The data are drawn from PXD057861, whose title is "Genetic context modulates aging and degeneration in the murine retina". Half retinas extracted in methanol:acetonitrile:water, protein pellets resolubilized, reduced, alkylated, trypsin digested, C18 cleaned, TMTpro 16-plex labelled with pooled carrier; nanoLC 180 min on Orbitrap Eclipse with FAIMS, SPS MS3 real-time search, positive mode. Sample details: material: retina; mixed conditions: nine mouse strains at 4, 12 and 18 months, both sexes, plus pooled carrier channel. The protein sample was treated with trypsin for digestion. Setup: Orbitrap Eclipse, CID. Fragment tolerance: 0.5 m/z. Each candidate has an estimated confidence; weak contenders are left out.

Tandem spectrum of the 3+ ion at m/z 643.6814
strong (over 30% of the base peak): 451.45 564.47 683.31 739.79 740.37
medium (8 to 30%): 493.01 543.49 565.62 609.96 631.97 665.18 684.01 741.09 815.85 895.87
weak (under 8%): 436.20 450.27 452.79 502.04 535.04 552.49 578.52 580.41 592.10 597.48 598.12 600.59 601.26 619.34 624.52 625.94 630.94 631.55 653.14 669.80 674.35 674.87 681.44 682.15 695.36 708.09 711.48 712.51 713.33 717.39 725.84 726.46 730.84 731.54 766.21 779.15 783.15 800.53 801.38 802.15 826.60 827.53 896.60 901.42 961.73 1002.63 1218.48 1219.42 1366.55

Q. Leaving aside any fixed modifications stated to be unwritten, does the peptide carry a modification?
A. Yes, modified as follows: a TMTpro tag on the N-terminus and a TMTpro tag on K12.

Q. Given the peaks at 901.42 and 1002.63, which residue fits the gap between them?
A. The step is 101.21; threonine (T) has residue mass 101.05 and matches it.

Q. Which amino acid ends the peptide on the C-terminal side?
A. K = lysine.

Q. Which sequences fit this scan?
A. (+304.21)-MGGYSTTTDFIK(+304.21)
Confidence: confident
Competing matches: -

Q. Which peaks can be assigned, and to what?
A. 436.20 [b1], 451.45 [y1 or b6(2+)], 493.01 [b7-H2O(2+) or b2], 543.49 [b8-H2O(2+)], 552.49 [b8(2+)], 564.47 [y2], 609.96 [b9(2+)], 683.31 [b10(2+)], 695.36 [b4-H2O], 711.48 [y3], 713.33 [b4], 739.79 [b11(2+)], 826.60 [y4], 827.53 [y4 isotope], 901.42 [b6], 1002.63 [b7], 1218.48 [b9], 1219.42 [b9 isotope]

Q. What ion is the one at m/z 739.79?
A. At m/z 739.79 the ion is b11(2+), which denotes the first 11 residues (MGGYSTTTDFI), charge 2+.